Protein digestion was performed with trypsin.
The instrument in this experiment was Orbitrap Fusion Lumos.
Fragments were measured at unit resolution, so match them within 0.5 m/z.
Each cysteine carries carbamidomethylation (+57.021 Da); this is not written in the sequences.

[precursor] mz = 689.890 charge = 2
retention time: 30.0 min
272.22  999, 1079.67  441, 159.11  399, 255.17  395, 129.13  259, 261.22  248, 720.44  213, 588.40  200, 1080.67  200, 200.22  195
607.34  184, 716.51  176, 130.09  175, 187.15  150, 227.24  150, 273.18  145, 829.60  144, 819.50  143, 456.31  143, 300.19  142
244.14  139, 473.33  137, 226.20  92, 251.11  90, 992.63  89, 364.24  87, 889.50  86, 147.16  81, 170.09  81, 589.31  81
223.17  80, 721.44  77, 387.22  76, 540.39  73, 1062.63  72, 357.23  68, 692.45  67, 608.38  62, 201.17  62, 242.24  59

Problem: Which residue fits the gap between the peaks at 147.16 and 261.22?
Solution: For a gap of 114.06, the match is asparagine (N), with residue mass 114.04.

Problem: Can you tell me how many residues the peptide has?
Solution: The peptide is 11 residues long.

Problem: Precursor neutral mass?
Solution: 1377.765 Da, calculated as (m/z − 1.00728) × 2.

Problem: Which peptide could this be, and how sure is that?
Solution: WISYLKDLVNK - confident

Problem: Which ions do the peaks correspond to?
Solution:
y1-H2O	129.13
y1	147.16
y2-NH3	244.14
y2	261.22
a2	272.22
b2	300.19
b3	387.22
y4-NH3	456.31
y4	473.33
y9 2+	540.39
y5	588.40
y5 isotope	589.31
y6	716.51
y7	829.60
b7-NH3	889.50
y8	992.63
y9-NH3	1062.63
y9	1079.67
y9 isotope	1080.67

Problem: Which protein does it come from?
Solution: Small ribosomal subunit protein uS3c (rps3, Q08365), residues 482 to 492.

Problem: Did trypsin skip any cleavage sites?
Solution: 1, located after K6.